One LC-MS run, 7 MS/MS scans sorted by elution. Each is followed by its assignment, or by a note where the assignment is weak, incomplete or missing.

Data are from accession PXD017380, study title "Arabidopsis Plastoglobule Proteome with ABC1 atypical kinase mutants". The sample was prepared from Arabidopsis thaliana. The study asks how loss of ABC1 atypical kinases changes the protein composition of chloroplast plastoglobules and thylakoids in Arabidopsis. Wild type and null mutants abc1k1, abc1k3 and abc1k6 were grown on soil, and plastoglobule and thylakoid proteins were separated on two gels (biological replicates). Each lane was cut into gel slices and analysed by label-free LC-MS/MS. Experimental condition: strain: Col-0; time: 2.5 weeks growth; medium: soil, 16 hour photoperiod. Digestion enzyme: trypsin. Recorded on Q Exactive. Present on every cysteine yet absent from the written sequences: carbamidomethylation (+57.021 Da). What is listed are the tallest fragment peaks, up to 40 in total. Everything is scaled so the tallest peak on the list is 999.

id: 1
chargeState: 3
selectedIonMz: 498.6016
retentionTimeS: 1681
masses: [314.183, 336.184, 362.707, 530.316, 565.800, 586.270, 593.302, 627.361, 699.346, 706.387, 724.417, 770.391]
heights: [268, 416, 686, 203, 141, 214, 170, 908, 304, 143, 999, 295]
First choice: SITHM[Oxidation]LAPPQINR
Match confidence: 90%
Mods: oxidation on M5; Formula: C64H108N20O19S; Cleavages seen: 5 of 12; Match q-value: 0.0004; Residues whose order the peaks leave open: S1-M5, Q10-R13
Fragment annotation: 314.18 y5++ | 362.71 y6++ | 530.32 y4 | 586.27 b5 | 627.36 y5 | 699.35 b6 | 706.39 b7-CH4SO | 724.42 y6 | 770.39 b7

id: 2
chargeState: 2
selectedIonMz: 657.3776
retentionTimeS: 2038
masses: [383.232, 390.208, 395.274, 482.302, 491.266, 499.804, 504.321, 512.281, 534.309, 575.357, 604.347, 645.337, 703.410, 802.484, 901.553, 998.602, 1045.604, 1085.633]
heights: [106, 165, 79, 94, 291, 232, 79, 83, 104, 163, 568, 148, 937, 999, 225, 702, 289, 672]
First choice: VESPVVVITGASR
Match confidence: 99%
Mods: none; Formula: C57H100N16O19; Cleavages seen: 8 of 12; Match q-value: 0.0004; Residues whose order the peaks leave open: V1-E2, G10-R13
Fragment annotation: 383.23 internal SPVV | 390.21 y4 | 491.27 y5 | 499.80 y10++ | 512.28 b5 | 534.31 y11-H2O++ | 604.35 y6 | 703.41 y7 | 802.48 y8 | 901.55 y9 | 998.60 y10 | 1085.63 y11

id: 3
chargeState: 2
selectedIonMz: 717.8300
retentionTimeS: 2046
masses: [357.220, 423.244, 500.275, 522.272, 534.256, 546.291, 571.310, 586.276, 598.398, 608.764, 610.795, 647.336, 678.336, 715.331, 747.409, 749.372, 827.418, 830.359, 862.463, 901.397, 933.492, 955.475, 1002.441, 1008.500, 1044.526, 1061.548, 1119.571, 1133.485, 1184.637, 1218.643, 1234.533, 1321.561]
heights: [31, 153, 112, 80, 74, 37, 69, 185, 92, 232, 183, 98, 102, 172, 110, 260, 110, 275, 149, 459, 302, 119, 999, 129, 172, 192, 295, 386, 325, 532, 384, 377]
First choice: LSTMTADEYFEK
Match confidence: 99%
Mods: none; Formula: C63H95N13O23S; Cleavages seen: 7 of 11; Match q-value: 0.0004; Protein: ATP synthase subunit d, mitochondrial (At3g52300, Q9FT52); Location: 138-149; Species: Arabidopsis thaliana; Residues whose order the peaks leave open: E8-K12
Fragment annotation: 534.26 b5 | 608.76 y10-H2O++ | 715.33 y5 | 830.36 y6 | 901.40 y7 | 1002.44 y8 | 1133.49 y9 | 1234.53 y10 | 1321.56 y11

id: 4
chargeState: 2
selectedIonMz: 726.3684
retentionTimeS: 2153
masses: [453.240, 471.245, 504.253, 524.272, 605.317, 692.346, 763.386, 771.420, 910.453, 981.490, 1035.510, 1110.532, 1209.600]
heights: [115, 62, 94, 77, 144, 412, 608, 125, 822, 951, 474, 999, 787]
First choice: EIVEAFASTEDLK
Match confidence: 99%
Mods: none; Formula: C64H102N14O24; Cleavages seen: 7 of 12; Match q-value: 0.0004; Residues whose order the peaks leave open: E1-I2, T9-K13
Fragment annotation: 471.25 b4 | 524.27 b5-H2O | 605.32 y5 | 692.35 y6 | 763.39 y7 | 910.45 y8 | 981.49 y9 | 1110.53 y10 | 1209.60 y11

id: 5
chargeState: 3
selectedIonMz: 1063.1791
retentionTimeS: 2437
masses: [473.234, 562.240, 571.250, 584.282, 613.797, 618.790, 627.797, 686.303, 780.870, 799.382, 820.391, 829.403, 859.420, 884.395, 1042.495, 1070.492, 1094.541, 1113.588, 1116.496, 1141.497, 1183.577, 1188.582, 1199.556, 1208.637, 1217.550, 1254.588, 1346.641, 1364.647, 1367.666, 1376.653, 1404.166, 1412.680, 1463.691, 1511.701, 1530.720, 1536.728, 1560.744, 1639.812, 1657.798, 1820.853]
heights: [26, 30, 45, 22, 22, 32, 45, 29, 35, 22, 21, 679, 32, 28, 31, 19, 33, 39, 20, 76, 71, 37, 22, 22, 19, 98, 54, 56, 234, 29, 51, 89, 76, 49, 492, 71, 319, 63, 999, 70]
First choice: SPHIGNYDQELLYPPSSTSEISTETFFK
Match confidence: 90%
Mods: none; Formula: C144H211N33O49; Cleavages seen: 10 of 27; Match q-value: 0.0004; Protein: NAD(P)H-quinone oxidoreductase subunit K, chloroplastic (ndhK, P56756); Location: 186-213; Species: Arabidopsis thaliana; Residues whose order the peaks leave open: S1-D8, Q9-E10, S17-T18, S19-I21, S22-K28
Fragment annotation: 562.24 b10-H2O++ | 571.25 b10++ | 618.79 b11-H2O++ | 627.80 b11++ | 780.87 y14++ | 820.39 y15-H2O++ | 829.40 y15++ | 859.42 y7 | 884.40 b8 | 1141.50 b10 | 1188.58 y10 | 1199.56 b22-H2O++ | 1254.59 b11 | 1367.67 b12 | 1376.65 y12 | 1463.69 y13 | 1530.72 b13 | 1560.74 y14 | 1639.81 y15-H2O | 1657.80 y15 | 1820.85 y16

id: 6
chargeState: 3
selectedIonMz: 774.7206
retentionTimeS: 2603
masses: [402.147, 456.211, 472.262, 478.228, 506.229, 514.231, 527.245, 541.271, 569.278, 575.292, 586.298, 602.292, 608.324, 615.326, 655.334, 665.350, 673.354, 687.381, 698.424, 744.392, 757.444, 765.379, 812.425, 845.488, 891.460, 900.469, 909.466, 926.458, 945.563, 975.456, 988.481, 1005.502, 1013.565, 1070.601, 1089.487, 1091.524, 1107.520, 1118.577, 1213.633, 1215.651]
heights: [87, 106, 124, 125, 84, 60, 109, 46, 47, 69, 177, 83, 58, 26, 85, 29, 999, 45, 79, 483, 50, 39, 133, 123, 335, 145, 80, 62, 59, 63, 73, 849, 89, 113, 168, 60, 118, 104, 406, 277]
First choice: not identified

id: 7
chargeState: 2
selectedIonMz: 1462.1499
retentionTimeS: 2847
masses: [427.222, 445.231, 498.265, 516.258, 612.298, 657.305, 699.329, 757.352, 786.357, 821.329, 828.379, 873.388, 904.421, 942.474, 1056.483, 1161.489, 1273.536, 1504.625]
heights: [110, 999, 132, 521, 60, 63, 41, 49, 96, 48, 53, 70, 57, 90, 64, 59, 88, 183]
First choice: DLLDEAESSNSEDVFESNPTEVAPSLE
Match confidence: 90%
Mods: none; Formula: C122H187N29O54; Cleavages seen: 8 of 26; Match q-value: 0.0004; Residues whose order the peaks leave open: D1-A6, S9-S11, E12-V14, F15-N18, P19-V22, P24-E27
Fragment annotation: 427.22 y4-H2O | 445.23 y4 | 498.27 y5-H2O | 516.26 y5 | 657.31 b6 | 786.36 b7 | 873.39 b8 | 942.47 y9 | 1161.49 b11 | 1504.63 b14